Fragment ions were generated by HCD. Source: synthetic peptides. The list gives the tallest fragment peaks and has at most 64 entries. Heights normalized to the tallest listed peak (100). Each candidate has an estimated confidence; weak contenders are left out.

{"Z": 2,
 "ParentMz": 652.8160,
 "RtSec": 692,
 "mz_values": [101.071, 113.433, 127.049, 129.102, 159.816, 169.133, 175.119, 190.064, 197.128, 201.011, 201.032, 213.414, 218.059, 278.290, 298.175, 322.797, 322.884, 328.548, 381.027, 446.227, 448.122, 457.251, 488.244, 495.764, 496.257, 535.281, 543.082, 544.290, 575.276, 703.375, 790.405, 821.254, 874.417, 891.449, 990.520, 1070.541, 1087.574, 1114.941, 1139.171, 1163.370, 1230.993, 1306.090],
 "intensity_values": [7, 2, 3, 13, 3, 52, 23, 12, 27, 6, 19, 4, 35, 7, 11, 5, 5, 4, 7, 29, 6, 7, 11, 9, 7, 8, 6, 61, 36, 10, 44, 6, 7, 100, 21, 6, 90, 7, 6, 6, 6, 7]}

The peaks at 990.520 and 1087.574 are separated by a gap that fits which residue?
Observed difference: 97.054. Matching residue: proline (P). Residue mass: 97.053.

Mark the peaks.
internal PV-CO = 169.133; y1 = 175.119; a2 = 190.064; internal PV = 197.128; b2 = 218.059; internal PVT = 298.175; y8 2+ = 446.227; y4 = 488.244; y9 2+ = 495.764; y10-H2O 2+ = 535.281; y10 2+ = 544.290; y5 = 575.276; y6 = 703.375; y7 = 790.405; y8-NH3 = 874.417; y8 = 891.449; y9 = 990.520; y10-NH3 = 1070.541; y10 = 1087.574

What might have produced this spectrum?
GC(+57.02)PVTSKSSPER
Confidence: 99%
Not ruled out: none in contention